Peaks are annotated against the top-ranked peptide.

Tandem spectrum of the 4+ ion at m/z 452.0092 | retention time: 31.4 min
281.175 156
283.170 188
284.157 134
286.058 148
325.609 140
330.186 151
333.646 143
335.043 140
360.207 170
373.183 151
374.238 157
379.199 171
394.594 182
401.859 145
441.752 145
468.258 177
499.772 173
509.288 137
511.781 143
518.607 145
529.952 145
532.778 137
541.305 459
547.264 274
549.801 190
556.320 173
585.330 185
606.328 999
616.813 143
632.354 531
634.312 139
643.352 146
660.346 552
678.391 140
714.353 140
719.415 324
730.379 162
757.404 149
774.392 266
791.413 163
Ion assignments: {"283.17": "y7^3", "360.21": "y6^2", "374.24": "y3", "547.26": "internal FREN", "606.33": "y5", "714.35": "b6-NH3", "719.42": "y6"}
Assignment: ALFRENLNKLMTNLK
Posterior probability: 90%
Calculated monoisotopic mass: 1804.0029 Da
Intensity explained: 26%
Cleavages seen: 4 of 14
Source protein: Myosin-4 (Myh4, Q5SX39)
Organism: Mus musculus
Measured neutral mass: 1804.008 Da

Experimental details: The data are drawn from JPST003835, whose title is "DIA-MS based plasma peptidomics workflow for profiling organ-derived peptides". Source organism: Mus musculus. Sample conditions: material: muscle; extract: endogenous peptide extract. The peptides under study were measured in the absence of a protease digestion step. Instrument of acquisition: timsTOF HT.